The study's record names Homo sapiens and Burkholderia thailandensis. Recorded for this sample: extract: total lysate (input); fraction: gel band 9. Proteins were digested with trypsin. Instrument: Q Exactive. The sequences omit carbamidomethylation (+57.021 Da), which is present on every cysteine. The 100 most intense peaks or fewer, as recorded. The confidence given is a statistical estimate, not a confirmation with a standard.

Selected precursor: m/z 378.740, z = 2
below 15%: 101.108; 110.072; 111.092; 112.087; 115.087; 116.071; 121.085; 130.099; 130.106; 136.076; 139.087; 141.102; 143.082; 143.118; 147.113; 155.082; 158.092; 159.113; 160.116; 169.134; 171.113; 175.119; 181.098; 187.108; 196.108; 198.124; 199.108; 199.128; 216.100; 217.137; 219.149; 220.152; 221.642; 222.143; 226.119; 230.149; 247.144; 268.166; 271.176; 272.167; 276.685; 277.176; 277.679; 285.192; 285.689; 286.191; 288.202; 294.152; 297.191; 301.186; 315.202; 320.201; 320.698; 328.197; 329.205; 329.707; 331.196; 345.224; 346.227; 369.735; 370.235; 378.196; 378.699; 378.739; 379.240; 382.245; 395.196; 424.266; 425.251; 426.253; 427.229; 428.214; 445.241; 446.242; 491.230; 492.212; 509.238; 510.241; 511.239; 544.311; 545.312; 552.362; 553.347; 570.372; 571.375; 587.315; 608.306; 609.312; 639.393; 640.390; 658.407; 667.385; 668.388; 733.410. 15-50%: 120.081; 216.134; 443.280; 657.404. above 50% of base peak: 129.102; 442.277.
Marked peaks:
* 175.119 = y1 +R
* 288.202 = y2 +L
* 345.224 = y3 +G
* 442.277 = y4 +P
* 221.642 = y4^2
* 570.372 = y5 +K
* 285.689 = y5^2
* 657.404 = y6 +S
* 329.205 = y6^2
* 187.108 = b2 +VS
* 315.202 = b3 +K
* 158.092 = y1-NH3
* 271.176 = y2-NH3
* 328.197 = y3-NH3
* 424.266 = y4-H2O
* 425.251 = y4-NH3
* 553.347 = y5-NH3
* 277.176 = y5-NH3^2
* 639.393 = y6-H2O
* 320.201 = y6-H2O^2
* 297.191 = b3-H2O
* 159.113 = a2
* 369.735 = precursor-H2O^2
* 378.739 = precursor^2
* 143.118 = int GL-CO
* 155.082 = int PG
* 171.113 = int GL
* 198.124 = int SK-H2O
* 216.134 = int SK
* 268.166 = int PGL
* 101.108 = imm(K)
* 112.087 = imm(R-NH3)
* 160.116 = a2 13C
* 199.128 = int SK-H2O 13C
* 217.137 = int SK 13C
* 222.143 = y4^2 13C
* 277.679 = y5-NH3^2 13C
* 286.191 = y5^2 13C
* 329.707 = y6^2 13C
* 346.227 = y3 13C
* 379.240 = precursor^2 13C
* 426.253 = y4-NH3 13C
* 443.280 = y4 13C
* 571.375 = y5 13C
* 658.407 = y6 13C
Top candidate: VSKPGLR - almost certain, 99%
Modifications: none | Calculated monoisotopic mass: 755.4654 Da | Intensity explained: 66% | Bonds covered: 6 of 6 | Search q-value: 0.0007 | Protein: Small ribosomal subunit protein uS8 (rpsH, Q2SU41) | Taxon: Burkholderia thailandensis